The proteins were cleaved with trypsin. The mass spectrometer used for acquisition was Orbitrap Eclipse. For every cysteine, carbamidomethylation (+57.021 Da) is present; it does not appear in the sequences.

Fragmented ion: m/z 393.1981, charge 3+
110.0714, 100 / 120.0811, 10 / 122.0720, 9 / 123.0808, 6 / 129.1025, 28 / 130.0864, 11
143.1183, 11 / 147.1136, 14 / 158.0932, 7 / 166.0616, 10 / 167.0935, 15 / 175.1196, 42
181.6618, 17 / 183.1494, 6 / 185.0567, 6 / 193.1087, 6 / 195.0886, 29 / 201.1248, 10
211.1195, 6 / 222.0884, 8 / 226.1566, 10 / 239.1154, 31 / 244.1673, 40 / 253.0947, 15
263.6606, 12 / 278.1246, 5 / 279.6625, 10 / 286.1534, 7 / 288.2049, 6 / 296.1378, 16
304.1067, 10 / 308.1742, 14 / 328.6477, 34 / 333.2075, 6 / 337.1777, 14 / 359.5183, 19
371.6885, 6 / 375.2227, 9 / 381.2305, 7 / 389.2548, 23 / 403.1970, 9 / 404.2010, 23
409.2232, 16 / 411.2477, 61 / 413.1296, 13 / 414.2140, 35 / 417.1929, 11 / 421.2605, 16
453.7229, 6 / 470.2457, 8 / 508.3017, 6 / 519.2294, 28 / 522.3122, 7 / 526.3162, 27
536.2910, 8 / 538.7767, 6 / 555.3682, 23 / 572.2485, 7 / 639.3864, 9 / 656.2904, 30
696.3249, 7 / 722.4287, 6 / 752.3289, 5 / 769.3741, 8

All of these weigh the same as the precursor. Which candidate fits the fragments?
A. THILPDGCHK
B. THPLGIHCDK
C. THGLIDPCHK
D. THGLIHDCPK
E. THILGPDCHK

D

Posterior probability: 0.99
Peak labels: imm(H) (110.0714), y2 (244.1673), y5 2+ (328.6477), b2 (239.1154), y5 (656.2904), y4 (519.2294), y1-H2O (129.1025), y3 (404.2010), y9 3+ (359.5183), b3 (296.1378), b4 (409.2232), HGLI internal (421.2605), HGL internal (308.1742), y1 (147.1136), HDC internal (413.1296), y1-NH3 (130.0864), y2-H2O (226.1566), y8 2+ (470.2457), y6 (769.3741), b5 (522.3122), a4 (381.2305), y9 2+ (538.7767), a2 (211.1195), b3-H2O (278.1246)